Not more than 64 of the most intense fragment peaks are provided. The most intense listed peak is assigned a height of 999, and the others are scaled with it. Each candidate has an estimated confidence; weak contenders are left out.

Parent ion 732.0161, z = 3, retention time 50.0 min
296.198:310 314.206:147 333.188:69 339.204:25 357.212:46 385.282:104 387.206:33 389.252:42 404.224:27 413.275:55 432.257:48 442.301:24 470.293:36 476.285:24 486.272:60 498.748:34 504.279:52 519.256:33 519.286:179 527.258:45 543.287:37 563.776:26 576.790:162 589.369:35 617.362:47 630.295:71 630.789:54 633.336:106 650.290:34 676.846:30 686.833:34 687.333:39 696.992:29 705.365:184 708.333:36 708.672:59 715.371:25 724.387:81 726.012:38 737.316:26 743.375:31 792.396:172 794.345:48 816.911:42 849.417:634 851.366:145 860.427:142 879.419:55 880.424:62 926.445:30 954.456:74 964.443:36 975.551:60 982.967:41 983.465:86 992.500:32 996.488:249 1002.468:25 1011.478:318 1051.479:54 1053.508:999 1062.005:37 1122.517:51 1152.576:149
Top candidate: ATGGGMSFILHASIGGSMDAASR (high)
PTMs: none
Formula: C91H148N28O31S2
Theoretical neutral mass: 2193.0307 Da
Precursor error: -1.9 ppm
Explained intensity: 26%
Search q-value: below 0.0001
Order not shown by the fragments: G5-M6, G16-S17, A21-R23
Assignments: y3 333.19, y4 404.22, y5 519.26, y13 2+ 630.30, y6 650.29, y14 2+ 686.83, y14 2+ isotope 687.33, y22 3+ 708.33, y22 3+ isotope 708.67, p-H2O 3+ 726.01, y15 2+ 743.38, y8 794.35, y16 2+ 816.91, y9 851.37, y17 2+ 860.43, y19 2+ 954.46, y10 964.44, y20 2+ 982.97, y20 2+ isotope 983.47, y21-H2O 2+ 1002.47, y21 2+ 1011.48, y11 1051.48, y22 2+ 1062.01, y12 1122.52

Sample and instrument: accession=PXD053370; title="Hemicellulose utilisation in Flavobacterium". Taxonomy: Flavobacterium sp. F52. The sample: strain: DSM2064 (UW101); material: whole cells; medium: minimal A medium with xyloglucan. Digestion was done with trypsin. Recorded on Orbitrap Fusion.